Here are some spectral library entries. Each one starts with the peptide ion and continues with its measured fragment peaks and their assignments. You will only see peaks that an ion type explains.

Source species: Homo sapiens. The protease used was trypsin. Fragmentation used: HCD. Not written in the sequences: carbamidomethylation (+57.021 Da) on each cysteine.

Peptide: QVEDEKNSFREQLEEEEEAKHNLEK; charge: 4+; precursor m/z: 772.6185
227.065 153 int ED-H2O
228.134 282 b2
241.081 233 int EE-H2O
245.076 275 int ED
252.108 277 int HN
258.145 503 y2-H2O
259.092 173 int EE
276.155 346 y2
320.673 192 y5(2+)
339.166 242 b3-H2O
365.192 138 int HNL
389.238 132 y3
420.241 212 y7(2+)
454.194 269 b4-H2O
455.175 234 b4-NH3
475.752 206 y8-H2O(2+)
494.234 177 int HNLE
503.280 410 y4
549.282 155 y9(2+)
613.804 174 y10(2+)
622.325 177 y5-H2O
640.340 999 y5
711.333 138 b6-H2O
737.336 301 b12-NH3(2+)
787.045 158 y19(3+)
793.881 188 b13-NH3(2+)
829.741 163 y20(3+)
839.472 366 y7
858.400 330 b14-NH3(2+)
911.101 176 y22(3+)
922.925 312 b15-NH3(2+)
954.111 265 y23(3+)
968.519 218 y8
986.942 194 b16-H2O(2+)
987.450 303 b16-H2O(2+) isotope
1051.469 157 b17-H2O(2+)
1097.561 200 y9
1355.642 135 y11
Certainty: near certain, 99%

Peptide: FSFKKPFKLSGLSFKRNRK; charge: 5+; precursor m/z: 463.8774
120.081 999 immonium F
129.103 519 y1-H2O
147.113 78 y1
207.114 282 a2
235.109 73 b2
373.223 62 int KPF
404.238 73 b10(3+)
460.474 118 precursor-NH3(5+)
460.674 137 precursor-NH3(5+) isotope
468.283 243 y7(2+)
553.334 155 y9(2+)
560.005 187 y14(3+)
560.338 265 y14(3+) isotope
587.845 81 y10-H2O(2+)
596.851 401 y10(2+)
602.702 113 y15(3+)
653.393 223 y11(2+)
717.438 119 y12(2+)
Certainty: near certain, 99%

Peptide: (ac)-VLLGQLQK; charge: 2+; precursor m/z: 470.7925
114.091 112 a1
129.102 31 y1-H2O
130.086 32 y1-NH3
142.086 53 b1
147.113 63 y1
186.087 101 int GQ
227.175 83 a2
242.149 49 int QL
255.170 401 b2
257.160 60 y2-H2O
258.144 98 y2-NH3
275.171 99 y2
284.196 12 int LLG
299.171 149 int LGQ
340.259 11 a3
343.712 34 y6(2+)
368.253 47 b3
388.254 121 y3
400.256 14 y7(2+)
412.254 55 int LLGQ
425.277 14 b4
427.229 29 int GQLQ
498.301 15 y4-H2O
499.287 24 y4-NH3
516.314 42 y4
556.308 75 y5-NH3
573.334 999 y5
669.392 39 y6-NH3
686.418 523 y6
782.476 11 y7-NH3
799.501 182 y7
Certainty: near certain, 99%

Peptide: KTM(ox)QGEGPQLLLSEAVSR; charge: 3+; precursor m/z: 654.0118
101.071 268 immonium Q
102.055 251 immonium E
158.093 104 y1-NH3
175.120 741 y1
245.126 95 y2-NH3
262.152 89 y2
283.141 111 int GPQ
288.117 102 int SEA
432.257 392 y4
487.222 80 b9(2+)
544.270 198 y5-NH3
561.301 248 y5
600.311 434 b11(2+)
648.331 999 y6
691.310 219 b6
748.331 222 b7
761.414 990 y7
874.493 408 y8
909.451 87 b9-CH4SO
973.445 272 b9
Certainty: near certain, 99%

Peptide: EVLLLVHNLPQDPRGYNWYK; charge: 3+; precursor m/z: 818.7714
110.071 88 immonium H
129.102 78 y1-H2O
130.085 48 y1-NH3
136.076 191 immonium Y
147.113 190 y1
159.091 129 immonium W
201.123 347 a2
227.175 75 int LL
229.119 397 b2
252.110 67 int HN
310.177 142 y2
342.202 333 b3
365.194 82 int HNL
455.288 202 b4
464.266 92 int LVHN
542.273 999 y8(2+)
568.377 80 b5
825.914 140 y13(2+)
894.437 350 y14(2+)
943.969 215 y15(2+)
1000.510 178 y16(2+)
1371.769 261 b12
1423.675 183 y11
Certainty: near certain, 98%

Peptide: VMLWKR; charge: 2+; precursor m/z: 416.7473
158.092 57 y1-NH3
159.091 56 immonium W
175.119 718 y1
203.121 599 a2
231.116 274 b2
286.185 49 y2-NH3
301.691 48 y4(2+)
303.214 53 y2
367.214 211 y5(2+)
489.293 599 y3
602.377 999 y4
733.412 355 y5
Certainty: near certain, 99%